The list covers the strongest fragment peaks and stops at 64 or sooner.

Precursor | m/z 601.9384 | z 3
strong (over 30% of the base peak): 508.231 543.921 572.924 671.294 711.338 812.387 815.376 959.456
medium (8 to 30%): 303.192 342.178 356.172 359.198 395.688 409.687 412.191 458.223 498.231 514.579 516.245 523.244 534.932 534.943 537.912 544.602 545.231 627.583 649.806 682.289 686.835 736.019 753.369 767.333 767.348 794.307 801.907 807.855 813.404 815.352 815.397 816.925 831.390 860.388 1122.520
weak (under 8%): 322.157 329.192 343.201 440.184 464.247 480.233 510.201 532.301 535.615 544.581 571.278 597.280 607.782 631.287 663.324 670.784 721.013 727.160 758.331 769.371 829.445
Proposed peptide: SSPC[Carbamidomethyl]IHYFTGT[Dehydrated]PDPSR (confidence 80%); else SSPC[Carbamidomethyl]IHYFTGTPD[Dehydrated]PSR (confidence 5%)
Source protein: Secernin-1 (SCRN1, Q12765) | Residues: 287-302 | Precursor neutral mass: 1802.793 Da
Labelled peaks under the best match: y3-NH3 = 342.178 | y7^2 = 356.172 | y3 = 359.198 | y9^2 = 480.233 | internal PC[Carbamidomethyl]IH = 508.231 | y14^3 = 543.921 | b5 = 545.231 | y5 = 571.278 | internal PC[Carbamidomethyl]IHY = 671.294 | b6 = 682.289 | y12^2 = 686.835 | y7 = 711.338 | y13-NH3^2 = 758.331 | y8 = 812.387 | b15^2 = 815.352 | y14^2 = 815.376 | y9 = 959.456 | y10 = 1122.520

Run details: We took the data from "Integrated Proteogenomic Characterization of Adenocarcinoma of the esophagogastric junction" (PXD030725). This sample is of Homo sapiens origin. Recorded for this sample: material: esophagogastric junction tissue. The protease here was trypsin. Acquired on autoflex.